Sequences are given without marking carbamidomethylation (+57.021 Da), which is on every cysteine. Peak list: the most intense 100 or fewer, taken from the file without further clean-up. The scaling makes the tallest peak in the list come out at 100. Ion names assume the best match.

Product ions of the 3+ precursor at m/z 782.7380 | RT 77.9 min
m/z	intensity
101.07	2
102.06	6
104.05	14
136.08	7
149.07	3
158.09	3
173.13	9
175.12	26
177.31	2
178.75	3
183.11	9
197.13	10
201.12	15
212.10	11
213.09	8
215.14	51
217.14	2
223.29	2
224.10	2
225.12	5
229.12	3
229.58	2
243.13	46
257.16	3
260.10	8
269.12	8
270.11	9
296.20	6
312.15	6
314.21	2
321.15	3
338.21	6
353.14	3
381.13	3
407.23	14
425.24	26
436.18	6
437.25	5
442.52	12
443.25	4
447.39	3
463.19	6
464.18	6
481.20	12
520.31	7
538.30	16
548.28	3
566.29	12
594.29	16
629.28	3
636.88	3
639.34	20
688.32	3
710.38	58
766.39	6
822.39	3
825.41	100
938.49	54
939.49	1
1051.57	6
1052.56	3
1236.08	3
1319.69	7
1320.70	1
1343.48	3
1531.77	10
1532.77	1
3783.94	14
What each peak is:
* 175.12 = y1
* 437.25 = y3
* 538.30 = y4
* 639.34 = y5
* 710.38 = y6
* 825.41 = y7
* 938.49 = y8
* 1051.57 = y9
* 1319.69 = y12
* 1531.77 = y14
* 766.39 = y14++
* 243.13 = b2
* 443.25 = b4
* 158.09 = y1-NH3
* 257.16 = y2-NH3
* 225.12 = b2-H2O
* 338.21 = b3-H2O
* 425.24 = b4-H2O
* 102.06 = a1
* 215.14 = a2
* 173.13 = internal IS-CO
* 183.11 = internal IS-H2O
* 201.12 = internal IS
* 212.10 = internal PN
* 213.09 = internal PD
* 229.12 = internal LD
* 260.10 = internal MQ
* 269.12 = internal GPN
* 270.11 = internal PDG
* 296.20 = internal LIS-H2O
* 314.21 = internal LIS
* 481.20 = internal PDGPN
* 594.29 = internal PDGPNL
* 101.07 = immonium Q
* 104.05 = immonium M
* 136.08 = immonium Y
* 939.49 = y8 M+1
* 1320.70 = y12 M+1
* 1532.77 = y14 M+1
Peptide: ELISIMQPDGPNLLDATTYVR, probability 0.99
Mods: none; Molecular formula: C103H168N26O34S; Explained intensity: 81%; Backbone bonds with an ion: 12 of 20; From protein: Ketosynthase family 3 (KS3) domain-containing protein (HMPREF9195_00727, A0AA87NND1); Protein positions: 116-136; Neutral mass: 2345.192 Da; Stretches of unproven order: E1-L2, I3-S4, I5-Q7, P8-D9, G10-N12, Y19-V20

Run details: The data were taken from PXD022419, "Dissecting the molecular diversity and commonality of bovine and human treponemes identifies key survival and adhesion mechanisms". Sample details: material: cell pellet. Enzyme: trypsin. These spectra were measured on Q Exactive.